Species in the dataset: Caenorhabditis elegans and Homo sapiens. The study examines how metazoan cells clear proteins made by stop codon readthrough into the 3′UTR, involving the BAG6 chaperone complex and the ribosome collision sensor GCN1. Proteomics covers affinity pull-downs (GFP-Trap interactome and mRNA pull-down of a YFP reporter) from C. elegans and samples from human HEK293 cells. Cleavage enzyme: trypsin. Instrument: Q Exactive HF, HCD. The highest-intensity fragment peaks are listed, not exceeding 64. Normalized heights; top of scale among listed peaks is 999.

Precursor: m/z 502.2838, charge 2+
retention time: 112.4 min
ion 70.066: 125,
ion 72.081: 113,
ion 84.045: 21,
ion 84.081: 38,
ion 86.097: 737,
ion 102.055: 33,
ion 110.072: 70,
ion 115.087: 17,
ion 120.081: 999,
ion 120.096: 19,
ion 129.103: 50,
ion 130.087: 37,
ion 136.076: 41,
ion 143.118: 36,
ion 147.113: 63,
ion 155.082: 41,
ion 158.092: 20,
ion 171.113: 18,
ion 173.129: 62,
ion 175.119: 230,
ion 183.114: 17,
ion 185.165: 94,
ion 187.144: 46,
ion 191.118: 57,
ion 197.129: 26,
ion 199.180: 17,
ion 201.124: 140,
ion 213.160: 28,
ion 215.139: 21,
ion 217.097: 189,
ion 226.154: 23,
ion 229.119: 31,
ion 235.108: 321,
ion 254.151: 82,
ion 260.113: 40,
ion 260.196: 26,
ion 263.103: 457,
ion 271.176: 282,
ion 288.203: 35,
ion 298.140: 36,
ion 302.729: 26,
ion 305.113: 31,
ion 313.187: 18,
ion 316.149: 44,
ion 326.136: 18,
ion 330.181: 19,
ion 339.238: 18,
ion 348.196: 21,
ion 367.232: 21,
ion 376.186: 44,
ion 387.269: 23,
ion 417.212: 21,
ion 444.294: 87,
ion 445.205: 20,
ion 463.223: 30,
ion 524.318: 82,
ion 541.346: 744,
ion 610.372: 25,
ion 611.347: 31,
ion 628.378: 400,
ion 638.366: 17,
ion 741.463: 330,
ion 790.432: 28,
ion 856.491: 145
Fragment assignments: 175.119: y1 +R | 288.203: y2 +L | 387.269: y3 +V | 444.294: y4 +G | 541.346: y5 +P | 271.176: y5²⁺ | 628.378: y6 +S | 741.463: y7 +L | 856.491: y8 +D | 263.103: b2 +FD | 376.186: b3 +L | 463.223: b4 +S | 158.092: y1-NH3 | 524.318: y5-NH3 | 610.372: y6-H2O | 611.347: y6-NH3 | 445.205: b4-H2O | 235.108: a2 | 348.196: a3 | 155.082: int(PG) | 173.129: int(LS-CO) | 183.114: int(LS-H2O) | 185.165: int(VL-CO) | 201.124: int(LS) | 213.160: int(VL) | 229.119: int(DL) | 254.151: int(PGV) | 298.140: int(DLS-H2O) | 316.149: int(DLS) | 367.232: int(PGVL) | 70.066: Imm-P | 72.081: Imm-V | 86.097: Imm-L/I | 120.081: Imm-F
Candidate: FDLSPGVLR
How sure: 0.99
Modifications: none | Molecular formula: C46H74N12O13 | Calculated monoisotopic mass: 1002.5498 Da | Precursor mass error: +3.2 ppm | Explained intensity: 84% | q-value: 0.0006 | Observed mass: 1002.553 Da | Peptide ends: one end was not made by the enzyme | Order not shown by the fragments: none